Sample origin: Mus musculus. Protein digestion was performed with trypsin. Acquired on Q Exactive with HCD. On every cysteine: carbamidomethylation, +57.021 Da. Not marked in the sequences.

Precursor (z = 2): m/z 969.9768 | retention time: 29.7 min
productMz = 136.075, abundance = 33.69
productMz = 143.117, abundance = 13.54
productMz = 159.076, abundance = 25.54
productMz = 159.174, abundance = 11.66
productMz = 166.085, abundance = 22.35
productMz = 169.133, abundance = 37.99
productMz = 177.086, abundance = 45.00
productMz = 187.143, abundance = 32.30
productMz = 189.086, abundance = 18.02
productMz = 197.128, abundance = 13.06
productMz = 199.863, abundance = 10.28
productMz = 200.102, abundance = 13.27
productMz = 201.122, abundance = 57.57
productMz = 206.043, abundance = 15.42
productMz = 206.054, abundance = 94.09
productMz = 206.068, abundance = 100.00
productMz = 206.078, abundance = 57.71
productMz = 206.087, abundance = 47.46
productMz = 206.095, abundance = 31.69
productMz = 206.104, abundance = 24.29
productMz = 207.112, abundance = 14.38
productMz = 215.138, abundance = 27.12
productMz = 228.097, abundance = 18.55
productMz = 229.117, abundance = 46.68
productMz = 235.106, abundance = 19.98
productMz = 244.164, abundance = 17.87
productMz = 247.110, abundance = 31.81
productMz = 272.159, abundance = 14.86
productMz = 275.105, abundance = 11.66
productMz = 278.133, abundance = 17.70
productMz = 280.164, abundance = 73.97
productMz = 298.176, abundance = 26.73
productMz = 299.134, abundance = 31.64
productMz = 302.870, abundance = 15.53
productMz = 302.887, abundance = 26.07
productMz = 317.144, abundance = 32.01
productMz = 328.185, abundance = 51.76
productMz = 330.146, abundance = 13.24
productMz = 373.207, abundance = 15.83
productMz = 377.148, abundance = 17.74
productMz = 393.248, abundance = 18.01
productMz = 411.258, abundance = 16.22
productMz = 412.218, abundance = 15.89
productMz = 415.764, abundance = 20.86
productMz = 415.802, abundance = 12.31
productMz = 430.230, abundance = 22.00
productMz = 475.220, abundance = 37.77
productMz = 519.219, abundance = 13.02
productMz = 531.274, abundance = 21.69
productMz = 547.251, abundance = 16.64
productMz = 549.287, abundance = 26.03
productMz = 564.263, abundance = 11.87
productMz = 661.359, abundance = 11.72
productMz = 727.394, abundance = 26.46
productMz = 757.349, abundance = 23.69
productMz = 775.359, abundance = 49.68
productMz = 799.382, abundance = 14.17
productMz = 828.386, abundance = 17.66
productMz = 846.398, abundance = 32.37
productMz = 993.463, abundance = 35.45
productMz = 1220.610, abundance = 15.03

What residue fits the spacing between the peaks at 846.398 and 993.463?
They sit 147.065 apart, and that matches phenylalanine (F) (residue mass 147.068).

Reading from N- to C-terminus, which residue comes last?
Residue: alanine (A).

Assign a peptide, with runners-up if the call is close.
DIVM[+15.9949]TQAAFSNPVTLGTSA - confident

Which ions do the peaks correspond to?
internal PVT-18 280.164, a2 201.122, b3 328.185, b7 775.359, b2 229.117, y2 177.086, b4 475.220, b9 993.463, b8 846.398, y4-18 317.144, internal SNP 299.134, internal PVT 298.176, y8-18 727.394, y6 549.287, y2-18 159.076, b7-18 757.349, y5-18 430.230, y6-18 531.274, internal M[+15.9949]TQ 377.148, y3 278.133, b8-18 828.386, internal PVTL 411.258, internal NPVT 412.218, internal TLGT 373.207, internal TLG 272.159

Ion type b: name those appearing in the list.
b2, b3, b4, b7, b8 and b9.